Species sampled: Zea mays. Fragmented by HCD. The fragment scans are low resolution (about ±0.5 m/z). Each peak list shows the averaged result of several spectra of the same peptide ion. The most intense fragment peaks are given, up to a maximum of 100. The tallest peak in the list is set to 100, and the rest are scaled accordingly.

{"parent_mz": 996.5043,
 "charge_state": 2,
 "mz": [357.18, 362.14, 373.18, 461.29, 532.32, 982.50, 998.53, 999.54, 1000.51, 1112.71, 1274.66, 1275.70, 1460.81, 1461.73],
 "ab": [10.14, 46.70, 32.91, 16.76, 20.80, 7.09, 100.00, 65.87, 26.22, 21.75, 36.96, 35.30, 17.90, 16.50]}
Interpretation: DFVVAWYIPWDNIPTR (90%)
Modifications: none
Molecular formula: C97H134N22O24
Calculated mass: 1990.9941 Da
Matched intensity: 86%
Bonds covered: 6 of 15
Peak annotations: 373.18 y3, 998.53 y8, 1274.66 y10, 1460.81 y11, 362.14 b3, 461.29 b4, 532.32 b5, 999.54 y8 isotope, 1275.70 y10 isotope, 1461.73 y11 isotope